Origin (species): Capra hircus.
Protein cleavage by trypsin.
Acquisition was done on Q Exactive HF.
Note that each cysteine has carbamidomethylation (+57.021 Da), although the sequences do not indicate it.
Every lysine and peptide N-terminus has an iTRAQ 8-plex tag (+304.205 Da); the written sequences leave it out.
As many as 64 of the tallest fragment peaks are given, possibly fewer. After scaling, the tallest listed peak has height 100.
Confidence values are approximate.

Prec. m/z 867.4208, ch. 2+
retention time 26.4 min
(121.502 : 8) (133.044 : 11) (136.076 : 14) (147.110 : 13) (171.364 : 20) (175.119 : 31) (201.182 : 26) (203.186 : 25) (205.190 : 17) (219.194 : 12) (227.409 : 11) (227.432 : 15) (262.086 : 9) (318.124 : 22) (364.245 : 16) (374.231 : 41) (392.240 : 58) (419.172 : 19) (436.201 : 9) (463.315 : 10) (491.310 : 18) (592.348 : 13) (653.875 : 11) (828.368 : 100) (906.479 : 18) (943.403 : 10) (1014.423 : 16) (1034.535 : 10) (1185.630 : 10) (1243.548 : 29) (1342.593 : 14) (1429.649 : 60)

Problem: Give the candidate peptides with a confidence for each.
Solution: SVTQADAGTYTCR
Probability correct: 0.99

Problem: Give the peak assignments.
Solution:
mz,ion
828.368,y7
392.240,b1
175.119,y1
1243.548,y11
318.124,y2-NH3
419.172,y3-NH3
491.310,b2
906.479,b6
1014.423,y9
364.245,a1
136.076,immonium Y
1342.593,y12
133.044,immonium C(cam)
943.403,y8
1034.535,b8
463.315,a2
436.201,y3
262.086,internal TC

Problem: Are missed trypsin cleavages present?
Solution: Missed cleavages: none.

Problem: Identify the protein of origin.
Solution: Kin of IRRE-like protein 1 (KIRREL1, A0A452FJ55), residues 395 to 407 (shared; other genes: 6).

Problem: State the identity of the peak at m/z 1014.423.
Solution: The ion y9 accounts for m/z 1014.423: the last 9 residues (ADAGTYTCR), charge 1+.